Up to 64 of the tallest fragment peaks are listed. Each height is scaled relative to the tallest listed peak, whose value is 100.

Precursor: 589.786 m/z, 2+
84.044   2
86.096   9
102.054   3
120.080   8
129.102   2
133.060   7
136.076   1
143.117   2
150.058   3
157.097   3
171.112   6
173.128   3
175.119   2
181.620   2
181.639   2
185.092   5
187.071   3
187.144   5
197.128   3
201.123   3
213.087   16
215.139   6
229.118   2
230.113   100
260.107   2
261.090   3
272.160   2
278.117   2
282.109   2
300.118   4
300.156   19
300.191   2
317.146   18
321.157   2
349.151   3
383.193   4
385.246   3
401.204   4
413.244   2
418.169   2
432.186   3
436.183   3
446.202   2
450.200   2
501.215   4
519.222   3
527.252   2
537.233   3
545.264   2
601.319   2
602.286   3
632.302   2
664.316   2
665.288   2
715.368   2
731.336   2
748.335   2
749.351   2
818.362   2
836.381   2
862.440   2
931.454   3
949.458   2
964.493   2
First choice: IGEITSGGFSPN
Confidence: 0.99
Close rivals: none
Modifications: none; Calculated monoisotopic mass: 1177.5615 Da; Backbone bonds with an ion: 9 of 11; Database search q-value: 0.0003; Precursor neutral mass: 1177.557 Da; Peptide ends: one end was not made by the enzyme
Annotation:
* 84.04 = immonium E-H2O
* 86.10 = immonium L/I
* 102.05 = immonium E
* 120.08 = immonium F
* 133.06 = y1
* 143.12 = a2
* 157.10 = internal SP-CO
* 171.11 = b2
* 185.09 = internal SP
* 187.07 = internal GE
* 187.14 = internal IT-CO
* 197.13 = internal IT-H2O
* 213.09 = y2-NH3
* 215.14 = internal IT
* 230.11 = y2
* 272.16 = a3
* 300.12 = y3-NH3
* 300.16 = b3
* 317.15 = y3
* 349.15 = internal SGGF
* 385.25 = a4
* 401.20 = internal GEIT
* 413.24 = b4
* 446.20 = y4-H2O
* 601.32 = b6
* 665.29 = y7
* 715.37 = b8
* 748.34 = y8-H2O
* 862.44 = b9
* 931.45 = b10-H2O
* 949.46 = b10

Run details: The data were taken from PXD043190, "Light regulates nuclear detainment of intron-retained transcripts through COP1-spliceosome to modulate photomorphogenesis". The sample analysed here came from Arabidopsis thaliana. Conditions of this sample: genotype: DCS2 overexpression (YFP tag); treatment: immunoprecipitation bait DCS2 (YFP tag). Protease for the digest: trypsin. Instrument: Orbitrap Fusion; fragmentation: HCD.